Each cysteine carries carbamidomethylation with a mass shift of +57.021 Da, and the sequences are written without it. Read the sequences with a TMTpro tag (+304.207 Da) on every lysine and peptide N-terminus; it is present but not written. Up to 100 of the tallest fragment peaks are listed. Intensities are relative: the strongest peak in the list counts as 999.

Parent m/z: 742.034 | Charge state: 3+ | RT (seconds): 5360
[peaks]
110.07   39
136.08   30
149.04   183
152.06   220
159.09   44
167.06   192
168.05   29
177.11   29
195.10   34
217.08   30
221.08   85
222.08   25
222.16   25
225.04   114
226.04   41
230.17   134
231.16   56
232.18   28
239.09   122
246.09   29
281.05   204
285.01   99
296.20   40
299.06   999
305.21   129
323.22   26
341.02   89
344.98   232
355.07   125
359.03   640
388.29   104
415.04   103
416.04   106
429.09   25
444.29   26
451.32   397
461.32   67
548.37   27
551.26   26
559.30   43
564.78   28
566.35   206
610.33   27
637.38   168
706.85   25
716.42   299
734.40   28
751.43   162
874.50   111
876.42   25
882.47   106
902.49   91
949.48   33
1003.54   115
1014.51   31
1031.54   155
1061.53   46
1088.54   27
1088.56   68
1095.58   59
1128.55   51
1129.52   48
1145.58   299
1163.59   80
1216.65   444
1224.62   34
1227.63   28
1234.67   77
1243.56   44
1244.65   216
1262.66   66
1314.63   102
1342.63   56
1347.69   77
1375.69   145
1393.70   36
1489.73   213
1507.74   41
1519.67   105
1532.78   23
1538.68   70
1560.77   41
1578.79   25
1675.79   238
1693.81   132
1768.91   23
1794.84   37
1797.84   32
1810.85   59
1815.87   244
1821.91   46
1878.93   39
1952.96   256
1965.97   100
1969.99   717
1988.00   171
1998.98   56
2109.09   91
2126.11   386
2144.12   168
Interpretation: RWS[+79.9663]WEGGVMNADK
Confidence: confident
Elemental formula: C83[13C]14H149N22[15N]4O29PS
Share of listed intensity explained: 29%
Backbone bonds with an ion: 9 of 12
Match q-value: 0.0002
Source protein: MAP7 domain-containing protein 3 (Map7d3, A2AEY4)
Taxon: Mus musculus
Measured neutral mass: 2223.080 Da
Fragment matches:
- 451.32: y1 +K
- 566.35: y2 +D
- 637.38: y3 +A
- 751.43: y4 +N
- 882.47: y5 +M
- 1095.58: y8 +GGV
- 1224.62: y9 +E
- 461.32: b1 +R
- 231.16: b1++
- 1129.52: b5
- 1243.56: b7 +GG
- 1342.63: b8 +V
- 734.40: y4-NH3
- 716.42: b3-H3PO4
- 902.49: b4-H3PO4
- 1031.54: b5-H3PO4
- 1088.56: b6-H3PO4
- 1145.58: b7-H3PO4
- 1244.65: b8-H3PO4
- 1375.69: b9-H3PO4
- 1489.73: b10-H3PO4
- 1560.77: b11-H3PO4
- 1675.79: b12-H3PO4
- 1314.63: a8
- 159.09: immonium W
- 305.21: tag ion

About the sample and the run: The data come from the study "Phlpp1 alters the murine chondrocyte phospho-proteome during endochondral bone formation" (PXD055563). Sample source (organism): Mus musculus. Peptides were generated by digestion with trypsin. Mass spectrometer: Orbitrap Fusion Lumos.